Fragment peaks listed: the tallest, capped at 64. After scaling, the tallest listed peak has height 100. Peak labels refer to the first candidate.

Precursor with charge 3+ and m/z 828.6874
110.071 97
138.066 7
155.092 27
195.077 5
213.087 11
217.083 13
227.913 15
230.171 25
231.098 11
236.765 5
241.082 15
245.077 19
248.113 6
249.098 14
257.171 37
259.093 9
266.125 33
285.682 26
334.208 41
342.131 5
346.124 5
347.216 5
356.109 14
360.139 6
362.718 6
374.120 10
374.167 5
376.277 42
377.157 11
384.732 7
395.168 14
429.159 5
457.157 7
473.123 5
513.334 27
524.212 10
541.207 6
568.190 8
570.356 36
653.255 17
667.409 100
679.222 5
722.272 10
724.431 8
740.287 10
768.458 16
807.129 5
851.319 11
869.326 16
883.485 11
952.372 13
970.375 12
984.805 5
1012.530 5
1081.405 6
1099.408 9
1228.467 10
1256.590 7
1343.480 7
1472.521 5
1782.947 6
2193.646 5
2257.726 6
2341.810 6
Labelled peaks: 376.277 = y1 +K(tmt), 513.334 = y2 +H, 257.171 = y2 2+, 570.356 = y3 +G, 285.682 = y3 2+, 667.409 = y4 +P, 334.208 = y4 2+, 768.458 = y5 +T, 384.732 = y5 2+, 883.485 = y6 +D, 1012.530 = y7 +E, 1256.590 = y9 +DE, 266.125 = b2 +HQ, 395.168 = b3 +E, 524.212 = b4 +E, 653.255 = b5 +E, 740.287 = b6 +S, 869.326 = b7 +E, 970.375 = b8 +T, 1228.467 = b10 +EE, 1343.480 = b11 +D, 1472.521 = b12 +E, 248.113 = b2-H2O, 249.098 = b2-NH3, 377.157 = b3-H2O, 722.272 = b6-H2O, 851.319 = b7-H2O, 952.372 = b8-H2O, 1081.405 = b9-H2O, 541.207 = b9-H2O 2+, 213.087 = int(ET-H2O), 217.083 = int(ES), 231.098 = int(ET), 241.082 = int(EE-H2O), 245.077 = int(ED), 259.093 = int(EE), 342.131 = int(ETE-H2O), 346.124 = int(EES), 356.109 = int(EED-H2O), 360.139 = int(ETE), 374.120 = int(EED), 110.071 = imm H, 230.171 = tag ion
Ranking:
#1 HQEEESETEEDEEDTPGHK(tmt) [99%]
Error: -0.3 ppm | Intensity explained: 84% | Organism: Homo sapiens | Measured neutral mass: 2483.040 Da | Order not fixed by the main ion series: H1-Q2

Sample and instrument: The sample material stems from Homo sapiens. Experimental condition: strain: HEK293; material: cell lysate; treatment: anti-myc co-immunoprecipitation (PMP22 bait); extract: anti-myc immunoprecipitate; method: TMT 6-plex, MudPIT LC-MS/MS. The protease here was trypsin. Note that fragmentation was by HCD.